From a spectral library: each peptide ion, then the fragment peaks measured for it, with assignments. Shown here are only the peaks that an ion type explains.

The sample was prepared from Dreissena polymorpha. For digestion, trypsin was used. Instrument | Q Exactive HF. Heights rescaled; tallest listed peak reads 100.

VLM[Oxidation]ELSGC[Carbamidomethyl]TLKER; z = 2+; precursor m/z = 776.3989
(175.119 17) y1
(185.165 33) a2
(213.160 26) b2
(259.074 5) internal M[Oxidation]E-H2O
(261.126 5) internal LM[Oxidation]
(277.085 24) internal M[Oxidation]E
(296.195 3) b3-CH4SO
(304.162 6) y2
(360.195 14) b3
(372.162 3) internal LM[Oxidation]E-H2O
(390.170 24) internal LM[Oxidation]E
(432.255 10) y3
(489.236 18) b4
(532.283 4) y9^2
(638.321 27) y11-CH4SO^2
(670.329 19) y11^2
(694.860 16) y12-CH4SO^2
(726.865 14) y12^2
(744.403 28) prec-CH4SO^2
(806.414 5) y6
(863.443 38) y7
(933.449 4) y8-NH3
(950.470 100) y8
(1063.559 46) y9
(1174.582 4) y10-H2O
(1192.599 40) y10
(1275.644 26) y11-CH4SO
(1339.636 5) y11
Probability: 99%

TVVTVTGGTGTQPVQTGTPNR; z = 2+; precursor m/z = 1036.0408
(173.128 39) a2
(175.119 13) y1
(183.112 7) b2-H2O
(201.123 85) b2
(282.181 20) b3-H2O
(284.160 6) internal TVT-H2O
(300.191 28) b3
(302.170 5) internal TVT
(369.188 5) y3-NH3
(383.229 81) b4-H2O
(386.216 43) y3
(401.239 29) b4
(482.298 23) b5-H2O
(544.281 18) y5
(645.333 25) y6
(773.391 22) y7
(969.509 100) y9
(1097.566 21) y10
(1198.618 13) y11
(1255.648 42) y12
(1356.687 19) y13
(1413.703 31) y14
(1452.708 8) y15-H2O
(1470.727 75) y15
(1553.757 5) y16-H2O
(1554.739 18) y16-NH3
(1571.780 91) y16
(1670.839 6) y17
(1771.887 13) y18
Probability: 99%